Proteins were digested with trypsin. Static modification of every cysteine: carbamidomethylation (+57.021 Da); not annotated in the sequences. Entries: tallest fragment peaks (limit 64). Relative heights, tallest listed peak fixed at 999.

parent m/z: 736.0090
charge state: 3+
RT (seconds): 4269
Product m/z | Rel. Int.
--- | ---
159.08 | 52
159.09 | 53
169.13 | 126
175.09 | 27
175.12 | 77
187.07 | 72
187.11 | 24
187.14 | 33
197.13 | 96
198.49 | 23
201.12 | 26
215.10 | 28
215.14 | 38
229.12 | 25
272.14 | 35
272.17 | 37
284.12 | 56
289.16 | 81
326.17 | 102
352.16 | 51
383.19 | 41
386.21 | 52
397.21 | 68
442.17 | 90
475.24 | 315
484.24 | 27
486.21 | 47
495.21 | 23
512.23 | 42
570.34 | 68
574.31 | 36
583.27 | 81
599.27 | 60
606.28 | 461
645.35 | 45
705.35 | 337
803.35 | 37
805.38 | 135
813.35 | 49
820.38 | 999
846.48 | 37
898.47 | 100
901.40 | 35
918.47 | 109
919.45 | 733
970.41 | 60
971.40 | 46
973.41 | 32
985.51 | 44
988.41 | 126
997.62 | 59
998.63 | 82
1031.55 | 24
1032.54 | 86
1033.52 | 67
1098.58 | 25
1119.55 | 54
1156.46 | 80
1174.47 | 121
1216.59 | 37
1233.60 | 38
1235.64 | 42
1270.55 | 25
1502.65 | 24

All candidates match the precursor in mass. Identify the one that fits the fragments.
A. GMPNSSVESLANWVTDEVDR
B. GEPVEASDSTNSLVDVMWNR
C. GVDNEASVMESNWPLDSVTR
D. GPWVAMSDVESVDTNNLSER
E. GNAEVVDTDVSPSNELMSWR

Answer: B
Totals of matched b and y ions: 1 for A, 16 for B, 1 for C, 1 for D and 2 for E.

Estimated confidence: 99%
Peak annotations: y1 +R at 175.12 | y2 +N at 289.16 | y3 +W at 475.24 | y4 +M at 606.28 | y5 +V at 705.35 | y6 +D at 820.38 | y7 +V at 919.45 | y8 +L at 1032.54 | y9 +S at 1119.55 | y10 +N at 1233.60 | b2 +GE at 187.07 | b3 +P at 284.12 | b4 +V at 383.19 | b5 +E at 512.23 | b6 +A at 583.27 | b10 at 973.41 | y2-NH3 at 272.14 | y6-NH3 at 803.35 | y10-NH3 at 1216.59 | b12-H2O at 1156.46 | b13-NH3 at 1270.55 | a2 at 159.08 | a5 at 484.24 | internal PV-CO at 169.13 | internal VD-CO at 187.11 | internal PV at 197.13 | internal SL at 201.12 | internal VD at 215.10 | internal VE at 229.12 | internal EPV at 326.17 | internal PVEA at 397.21 | internal PVEASD at 599.27 | immonium W at 159.09